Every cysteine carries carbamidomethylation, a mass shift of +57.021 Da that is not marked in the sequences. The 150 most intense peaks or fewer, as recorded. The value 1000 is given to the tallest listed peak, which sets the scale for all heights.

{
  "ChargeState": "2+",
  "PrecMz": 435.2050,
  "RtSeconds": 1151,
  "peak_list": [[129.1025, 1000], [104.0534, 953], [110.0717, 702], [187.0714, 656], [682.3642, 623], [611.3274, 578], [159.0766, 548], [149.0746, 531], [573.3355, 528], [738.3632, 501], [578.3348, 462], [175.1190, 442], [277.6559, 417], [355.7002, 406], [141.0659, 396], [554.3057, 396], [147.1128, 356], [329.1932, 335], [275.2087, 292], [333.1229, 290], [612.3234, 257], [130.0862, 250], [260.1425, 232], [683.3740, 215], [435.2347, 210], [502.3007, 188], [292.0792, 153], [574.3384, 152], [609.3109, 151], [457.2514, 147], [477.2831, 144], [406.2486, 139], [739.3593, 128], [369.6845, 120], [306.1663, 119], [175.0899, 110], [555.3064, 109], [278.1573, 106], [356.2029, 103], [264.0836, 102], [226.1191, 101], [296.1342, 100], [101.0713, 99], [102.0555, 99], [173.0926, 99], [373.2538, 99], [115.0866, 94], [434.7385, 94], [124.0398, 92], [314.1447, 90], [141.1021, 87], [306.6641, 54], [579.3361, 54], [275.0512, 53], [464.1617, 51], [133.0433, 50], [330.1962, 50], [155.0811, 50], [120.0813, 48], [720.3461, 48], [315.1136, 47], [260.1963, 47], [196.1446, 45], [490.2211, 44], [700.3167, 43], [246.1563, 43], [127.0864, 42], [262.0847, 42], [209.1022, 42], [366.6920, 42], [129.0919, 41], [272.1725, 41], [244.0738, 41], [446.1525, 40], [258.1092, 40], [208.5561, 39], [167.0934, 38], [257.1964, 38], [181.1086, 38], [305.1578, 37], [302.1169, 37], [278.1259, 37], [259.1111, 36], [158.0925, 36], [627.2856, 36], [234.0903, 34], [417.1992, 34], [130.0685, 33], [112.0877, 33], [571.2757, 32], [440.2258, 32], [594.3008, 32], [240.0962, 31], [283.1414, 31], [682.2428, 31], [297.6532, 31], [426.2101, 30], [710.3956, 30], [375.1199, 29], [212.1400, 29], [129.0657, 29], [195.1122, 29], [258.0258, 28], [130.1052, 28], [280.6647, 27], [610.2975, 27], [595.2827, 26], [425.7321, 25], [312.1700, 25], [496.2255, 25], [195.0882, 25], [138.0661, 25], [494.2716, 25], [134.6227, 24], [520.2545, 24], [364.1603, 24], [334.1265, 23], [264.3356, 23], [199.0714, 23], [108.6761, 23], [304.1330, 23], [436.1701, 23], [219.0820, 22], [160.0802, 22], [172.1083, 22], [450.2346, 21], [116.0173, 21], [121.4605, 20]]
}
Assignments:
imm M: 104.0534
y1-18: 129.1025
y1-17: 130.0862
y1-18 iso1: 130.1052
imm C(cam): 133.0433
y1: 147.1128
y2-18: 257.1964
a2: 264.0836
y2: 275.2087
y5-18^2+: 280.6647
b2: 292.0792
int(TAM): 304.1330
int(CTA-18): 315.1136
int(CTA): 333.1229
int(CTA) iso1: 334.1265
y6^2+: 369.6845
b3-18: 375.1199
y3: 406.2486
a4: 436.1701
b4-18: 446.1525
b4: 464.1617
y4: 477.2831
y5: 578.3348
y5 iso1: 579.3361
y6-18: 720.3461
y6: 738.3632
Suggested sequence: MCTAMKK
Chance of being right: 0.99
Mods: only the fixed ones
Calculated monoisotopic mass: 868.3969 Da
Explained intensity: 30%
Cleavages seen: 6 of 6
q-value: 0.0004
Protein: Unconventional myosin-VI (MYO6, Q9UM54)
Position in protein: 320-326
Taxon: Homo sapiens
Observed mass: 868.395 Da

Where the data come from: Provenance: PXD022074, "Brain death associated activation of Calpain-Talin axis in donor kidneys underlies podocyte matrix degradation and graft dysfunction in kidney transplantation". Source species: Homo sapiens. The sample: run type: fraction series; material: kidney cortex biopsy, pooled; fraction: gel slice 06. Peptides were generated by digestion with trypsin. Spectra were acquired on Q Exactive HF.